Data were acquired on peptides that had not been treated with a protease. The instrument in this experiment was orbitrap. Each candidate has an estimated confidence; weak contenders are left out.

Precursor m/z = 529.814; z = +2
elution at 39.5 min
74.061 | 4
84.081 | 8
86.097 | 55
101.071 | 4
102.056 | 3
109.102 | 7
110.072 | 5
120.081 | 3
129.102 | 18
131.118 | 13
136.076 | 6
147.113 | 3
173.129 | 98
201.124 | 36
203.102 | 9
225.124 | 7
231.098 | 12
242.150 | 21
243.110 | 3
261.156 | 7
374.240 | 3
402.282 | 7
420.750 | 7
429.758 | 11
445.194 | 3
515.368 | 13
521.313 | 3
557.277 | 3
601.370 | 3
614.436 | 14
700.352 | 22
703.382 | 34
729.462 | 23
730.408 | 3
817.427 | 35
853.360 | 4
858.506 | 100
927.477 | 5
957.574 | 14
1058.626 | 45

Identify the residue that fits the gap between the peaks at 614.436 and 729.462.
The interval measures 115.026 and matches aspartate (D), residue mass 115.027.

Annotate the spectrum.
- 147.113: y1
- 402.282: y3
- 515.368: y4
- 614.436: y5
- 729.462: y6
- 858.506: y7
- 429.758: y7(2+)
- 957.574: y8
- 201.124: b2
- 445.194: b4
- 129.102: y1-H2O
- 420.750: y7-H2O(2+)
- 74.061: a1
- 173.129: a2
- 1058.626: p
- 84.081: imm(K-NH3)
- 86.097: imm(L/I)
- 102.056: imm(E)

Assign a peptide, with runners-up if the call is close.
TVEDVIVRK, 0.99

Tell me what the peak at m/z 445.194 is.
m/z 445.194 is assigned as b4, that is, the first 4 residues (TVED), charge 1+.

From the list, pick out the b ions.
b2 and b4.

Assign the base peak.
The signal at m/z 858.506 corresponds to y7, namely the last 7 residues (EDVIVRK), charge 1+.

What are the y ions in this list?
y1, y3, y4, y5, y6, y7 and y8.